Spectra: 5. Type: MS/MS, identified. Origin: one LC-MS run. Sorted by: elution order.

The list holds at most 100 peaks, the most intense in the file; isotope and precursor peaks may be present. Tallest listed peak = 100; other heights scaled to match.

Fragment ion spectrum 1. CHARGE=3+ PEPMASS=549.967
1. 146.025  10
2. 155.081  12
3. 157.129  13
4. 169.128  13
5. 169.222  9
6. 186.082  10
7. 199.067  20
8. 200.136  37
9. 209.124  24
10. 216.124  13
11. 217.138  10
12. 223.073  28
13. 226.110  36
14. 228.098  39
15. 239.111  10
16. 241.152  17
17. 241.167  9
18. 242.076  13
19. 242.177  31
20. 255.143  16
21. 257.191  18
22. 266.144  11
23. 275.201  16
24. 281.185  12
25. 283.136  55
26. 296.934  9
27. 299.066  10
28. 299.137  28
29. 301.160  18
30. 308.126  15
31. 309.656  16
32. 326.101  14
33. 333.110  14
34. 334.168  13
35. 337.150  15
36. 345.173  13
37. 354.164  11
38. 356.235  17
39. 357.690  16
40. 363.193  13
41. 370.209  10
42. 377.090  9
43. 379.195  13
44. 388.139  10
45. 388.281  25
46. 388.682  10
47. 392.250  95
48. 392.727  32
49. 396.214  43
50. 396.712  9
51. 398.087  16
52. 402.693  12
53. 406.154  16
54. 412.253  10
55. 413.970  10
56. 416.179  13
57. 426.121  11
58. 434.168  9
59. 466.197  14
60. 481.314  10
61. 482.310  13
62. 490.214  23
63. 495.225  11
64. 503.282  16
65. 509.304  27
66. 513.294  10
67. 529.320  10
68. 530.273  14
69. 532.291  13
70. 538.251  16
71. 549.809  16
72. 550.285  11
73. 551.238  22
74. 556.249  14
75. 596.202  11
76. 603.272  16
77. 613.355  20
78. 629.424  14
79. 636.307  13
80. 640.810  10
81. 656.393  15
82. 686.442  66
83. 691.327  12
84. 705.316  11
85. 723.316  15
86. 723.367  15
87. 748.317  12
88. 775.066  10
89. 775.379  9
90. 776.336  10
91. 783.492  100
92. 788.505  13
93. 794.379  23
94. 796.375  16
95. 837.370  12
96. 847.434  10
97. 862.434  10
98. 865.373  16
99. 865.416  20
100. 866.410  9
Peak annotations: int GGA at 186.082, b2 at 216.124, int APG at 226.110, y2-H2O at 257.191, y2 at 275.201, int APGG at 283.136, b5-H2O++ at 309.656, int C[+71.0371]SA at 333.110, int SFV at 334.168, b3-H2O at 345.173, b3 at 363.193, y3 at 388.281, b7-H2O++ at 388.682, y8++ at 392.250, int PGGAL at 396.214, int PGGALL at 509.304, y6 at 629.424, b5 at 636.307, y7 at 686.442, b6-H2O at 705.316, b6 at 723.316, b7-H2O at 776.336, y8 at 783.492, b7 at 794.379, b8 at 865.416, b8 13C at 866.410
Suggested sequence: KSFVC[+71.0371]SAAPGGALLKK
Match confidence: 90%

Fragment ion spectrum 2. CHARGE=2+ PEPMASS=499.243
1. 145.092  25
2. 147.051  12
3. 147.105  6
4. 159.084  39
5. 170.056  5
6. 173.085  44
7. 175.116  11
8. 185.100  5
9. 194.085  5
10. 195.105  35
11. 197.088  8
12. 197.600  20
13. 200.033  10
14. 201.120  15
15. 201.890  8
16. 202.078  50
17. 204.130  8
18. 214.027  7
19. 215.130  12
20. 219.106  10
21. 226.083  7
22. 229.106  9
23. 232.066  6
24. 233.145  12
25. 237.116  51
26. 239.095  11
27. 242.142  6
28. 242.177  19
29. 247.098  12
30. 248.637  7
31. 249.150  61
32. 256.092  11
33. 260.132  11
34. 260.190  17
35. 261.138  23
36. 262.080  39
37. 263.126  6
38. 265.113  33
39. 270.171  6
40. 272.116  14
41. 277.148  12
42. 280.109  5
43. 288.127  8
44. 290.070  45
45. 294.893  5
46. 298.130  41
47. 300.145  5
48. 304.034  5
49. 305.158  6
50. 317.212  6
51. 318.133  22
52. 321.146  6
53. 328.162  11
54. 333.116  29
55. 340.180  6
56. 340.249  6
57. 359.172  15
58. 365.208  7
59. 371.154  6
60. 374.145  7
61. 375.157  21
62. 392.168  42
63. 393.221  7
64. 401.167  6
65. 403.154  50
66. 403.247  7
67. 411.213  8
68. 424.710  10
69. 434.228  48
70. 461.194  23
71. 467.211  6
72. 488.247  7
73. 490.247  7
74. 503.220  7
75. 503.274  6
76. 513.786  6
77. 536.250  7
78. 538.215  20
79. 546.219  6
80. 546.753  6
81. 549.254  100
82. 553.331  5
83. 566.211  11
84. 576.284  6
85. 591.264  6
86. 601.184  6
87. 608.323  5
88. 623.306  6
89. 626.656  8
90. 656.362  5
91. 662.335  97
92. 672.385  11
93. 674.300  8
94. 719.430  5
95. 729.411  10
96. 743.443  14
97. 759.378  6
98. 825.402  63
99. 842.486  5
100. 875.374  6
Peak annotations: a2 at 145.092, y1 at 147.105, b2 at 173.085, y2-H2O at 242.177, y2 at 260.190, b3-H2O at 318.133, int YLD at 392.168, int LDC[+71.0371] at 403.154, y3 at 434.228, precursor-H2O++ at 490.247, y4 at 549.254, int YLDC[+71.0371] at 566.211, y5 at 662.335, y6 at 825.402
Suggested sequence: ATYLDC[+71.0371]IK
Match confidence: 90%

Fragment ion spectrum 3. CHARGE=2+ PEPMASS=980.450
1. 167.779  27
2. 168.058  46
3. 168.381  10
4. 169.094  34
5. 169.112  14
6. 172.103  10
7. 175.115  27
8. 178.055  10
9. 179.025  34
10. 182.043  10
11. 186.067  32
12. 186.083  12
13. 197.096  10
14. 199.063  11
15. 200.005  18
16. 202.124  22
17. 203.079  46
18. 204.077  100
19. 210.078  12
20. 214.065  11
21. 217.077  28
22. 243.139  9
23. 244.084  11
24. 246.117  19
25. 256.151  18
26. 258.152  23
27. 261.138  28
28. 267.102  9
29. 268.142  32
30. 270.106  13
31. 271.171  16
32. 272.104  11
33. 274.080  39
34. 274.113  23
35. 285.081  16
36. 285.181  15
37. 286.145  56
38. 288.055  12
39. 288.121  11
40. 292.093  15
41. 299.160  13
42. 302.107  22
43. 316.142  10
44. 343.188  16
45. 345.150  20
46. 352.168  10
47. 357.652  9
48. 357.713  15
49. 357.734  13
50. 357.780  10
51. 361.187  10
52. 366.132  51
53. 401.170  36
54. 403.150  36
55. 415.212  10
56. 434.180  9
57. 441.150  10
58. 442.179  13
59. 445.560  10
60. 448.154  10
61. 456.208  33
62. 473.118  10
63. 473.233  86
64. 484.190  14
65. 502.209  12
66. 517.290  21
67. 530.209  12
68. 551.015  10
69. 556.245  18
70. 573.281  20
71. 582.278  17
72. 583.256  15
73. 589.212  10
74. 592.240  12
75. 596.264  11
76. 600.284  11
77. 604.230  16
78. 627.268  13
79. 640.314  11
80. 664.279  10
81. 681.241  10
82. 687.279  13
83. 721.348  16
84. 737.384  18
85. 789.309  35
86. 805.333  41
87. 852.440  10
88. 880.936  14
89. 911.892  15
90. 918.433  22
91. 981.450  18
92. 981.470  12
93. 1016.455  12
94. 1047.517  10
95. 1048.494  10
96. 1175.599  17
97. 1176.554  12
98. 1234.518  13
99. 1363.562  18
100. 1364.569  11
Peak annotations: y1 at 175.115, a2 at 246.117, y2-NH3 at 271.171, b2 at 274.113, b3 at 345.150, y5 at 517.290, b9-NH3++ at 530.209, y12++ at 721.348, y7 at 737.384, y9 at 1047.517, y10 at 1175.599
Suggested sequence: C[+71.0371]VASSHEKYFGYTGALR
Match confidence: 90%

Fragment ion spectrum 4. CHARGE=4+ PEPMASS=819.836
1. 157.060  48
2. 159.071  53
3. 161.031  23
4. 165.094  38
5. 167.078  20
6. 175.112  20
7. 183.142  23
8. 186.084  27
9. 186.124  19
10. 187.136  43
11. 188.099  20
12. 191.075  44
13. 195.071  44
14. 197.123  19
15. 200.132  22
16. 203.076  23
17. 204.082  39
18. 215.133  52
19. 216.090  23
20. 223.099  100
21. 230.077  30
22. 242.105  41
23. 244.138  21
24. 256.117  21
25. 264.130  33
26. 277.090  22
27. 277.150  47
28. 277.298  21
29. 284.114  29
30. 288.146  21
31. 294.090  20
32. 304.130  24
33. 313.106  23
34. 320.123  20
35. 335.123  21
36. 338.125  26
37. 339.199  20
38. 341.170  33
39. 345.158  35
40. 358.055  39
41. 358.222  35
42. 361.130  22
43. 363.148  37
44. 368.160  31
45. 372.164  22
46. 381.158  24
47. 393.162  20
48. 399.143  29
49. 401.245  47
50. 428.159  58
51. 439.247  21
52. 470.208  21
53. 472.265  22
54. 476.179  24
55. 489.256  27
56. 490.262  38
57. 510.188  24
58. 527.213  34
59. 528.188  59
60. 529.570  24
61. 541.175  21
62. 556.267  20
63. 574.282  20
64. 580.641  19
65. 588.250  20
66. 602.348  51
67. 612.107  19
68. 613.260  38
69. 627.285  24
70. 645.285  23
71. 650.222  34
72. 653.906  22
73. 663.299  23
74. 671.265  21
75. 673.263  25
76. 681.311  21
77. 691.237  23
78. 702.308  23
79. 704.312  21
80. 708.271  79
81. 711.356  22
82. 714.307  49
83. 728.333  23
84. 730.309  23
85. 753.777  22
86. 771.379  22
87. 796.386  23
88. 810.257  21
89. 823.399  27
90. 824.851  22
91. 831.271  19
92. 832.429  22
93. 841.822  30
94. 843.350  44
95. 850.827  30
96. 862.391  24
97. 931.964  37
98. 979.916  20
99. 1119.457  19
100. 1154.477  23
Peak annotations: y1 at 175.112, a2 at 188.099, b2 at 216.090, b3-NH3 at 313.106, b4-H2O at 399.143, b5-H2O at 527.213, b5-NH3 at 528.188, y4 at 613.260, b6-NH3 at 691.237, b6 at 708.271, y5 at 714.307, y14-H2O++ at 841.822, y6 at 843.350, y14++ at 850.827, y9 at 1154.477
Suggested sequence: QSNSQYM[+15.9949]ASSYLSLSASDWSSHETYTC[+71.0371]R
Match confidence: 90%

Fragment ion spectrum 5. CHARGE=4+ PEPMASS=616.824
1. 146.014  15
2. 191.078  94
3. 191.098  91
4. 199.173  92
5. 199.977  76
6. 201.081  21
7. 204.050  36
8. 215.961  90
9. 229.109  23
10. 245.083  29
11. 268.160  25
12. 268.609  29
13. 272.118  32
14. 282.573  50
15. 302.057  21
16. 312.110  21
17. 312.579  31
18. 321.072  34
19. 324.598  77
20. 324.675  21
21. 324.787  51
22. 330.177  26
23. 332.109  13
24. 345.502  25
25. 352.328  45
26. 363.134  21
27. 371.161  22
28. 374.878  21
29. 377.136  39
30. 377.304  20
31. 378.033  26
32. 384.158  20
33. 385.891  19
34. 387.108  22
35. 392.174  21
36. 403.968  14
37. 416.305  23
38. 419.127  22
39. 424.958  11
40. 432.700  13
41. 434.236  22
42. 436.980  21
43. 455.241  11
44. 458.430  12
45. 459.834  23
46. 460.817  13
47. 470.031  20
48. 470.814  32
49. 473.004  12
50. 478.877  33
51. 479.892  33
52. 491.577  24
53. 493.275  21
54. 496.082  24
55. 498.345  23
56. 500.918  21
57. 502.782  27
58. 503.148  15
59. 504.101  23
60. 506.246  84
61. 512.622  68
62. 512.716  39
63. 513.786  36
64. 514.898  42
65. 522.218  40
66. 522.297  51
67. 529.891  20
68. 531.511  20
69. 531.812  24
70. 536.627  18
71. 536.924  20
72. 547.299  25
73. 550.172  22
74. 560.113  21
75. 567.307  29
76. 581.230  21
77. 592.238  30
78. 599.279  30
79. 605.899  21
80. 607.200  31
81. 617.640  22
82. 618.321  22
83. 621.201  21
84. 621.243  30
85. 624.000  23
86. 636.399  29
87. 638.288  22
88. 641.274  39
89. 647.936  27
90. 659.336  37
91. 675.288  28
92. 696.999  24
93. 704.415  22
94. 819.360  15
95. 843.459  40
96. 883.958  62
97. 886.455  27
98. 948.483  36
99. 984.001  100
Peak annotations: a2 at 199.173, y5++ at 330.177, y4 at 522.297, y12++ at 704.415, y7 at 843.459, y15++ at 883.958, y16++ at 948.483, y17++ at 984.001
Suggested sequence: LLGDVAEDEDRPLVVALHLFSR
Match confidence: 90%

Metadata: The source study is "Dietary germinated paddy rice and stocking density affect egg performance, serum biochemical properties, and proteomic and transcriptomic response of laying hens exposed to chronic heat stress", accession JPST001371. The biological material was derived from Gallus gallus. Sample conditions: strain: Hy-line Brown; material: serum; heat stress: chronic cyclic 27-35 °C; method: nanoLC-MS/MS Q-TOF positive mode. Proteolytic enzyme: trypsin.